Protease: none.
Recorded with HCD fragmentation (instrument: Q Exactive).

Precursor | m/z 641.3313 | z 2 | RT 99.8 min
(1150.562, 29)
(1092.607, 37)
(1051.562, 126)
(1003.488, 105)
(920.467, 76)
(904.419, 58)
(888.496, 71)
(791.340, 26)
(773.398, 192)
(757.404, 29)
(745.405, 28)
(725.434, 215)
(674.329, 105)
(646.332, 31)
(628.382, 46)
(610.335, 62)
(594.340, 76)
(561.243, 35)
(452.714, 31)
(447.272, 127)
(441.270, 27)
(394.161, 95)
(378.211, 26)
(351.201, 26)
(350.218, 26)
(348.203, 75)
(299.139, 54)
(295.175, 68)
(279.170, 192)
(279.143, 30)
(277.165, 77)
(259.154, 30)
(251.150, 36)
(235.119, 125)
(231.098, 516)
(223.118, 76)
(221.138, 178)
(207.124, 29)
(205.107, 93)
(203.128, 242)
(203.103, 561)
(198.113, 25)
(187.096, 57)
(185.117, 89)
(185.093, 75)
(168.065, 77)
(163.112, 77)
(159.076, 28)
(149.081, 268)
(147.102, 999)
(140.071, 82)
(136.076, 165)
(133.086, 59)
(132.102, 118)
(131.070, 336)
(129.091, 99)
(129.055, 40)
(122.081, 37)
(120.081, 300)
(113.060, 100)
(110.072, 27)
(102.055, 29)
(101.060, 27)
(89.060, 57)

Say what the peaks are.
132.10 [y1], 279.17 [y2], 628.38 [y5], 725.43 [y6], 888.50 [y7], 1051.56 [y8], 231.10 [b2], 394.16 [b3], 791.34 [b6], 904.42 [b7], 452.71 [b7^2], 1003.49 [b8], 1150.56 [b9], 203.10 [a2], 348.20 [internal PHL], 350.22 [internal HLV], 447.27 [internal PHLV], 561.24 [internal YYPH], 594.34 [internal PHLVF], 102.06 [imm. E], 110.07 [imm. H], 120.08 [imm. F], 136.08 [imm. Y]

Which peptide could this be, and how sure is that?
TEYYPHLVFL
Reliability: high, 99%
Alternatives: none

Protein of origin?
Nonsense-mediated mRNA decay factor SMG9 (SMG9, Q9H0W8), residues 361 to 370.

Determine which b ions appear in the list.
b2, b3, b6, b7, b8 and b9.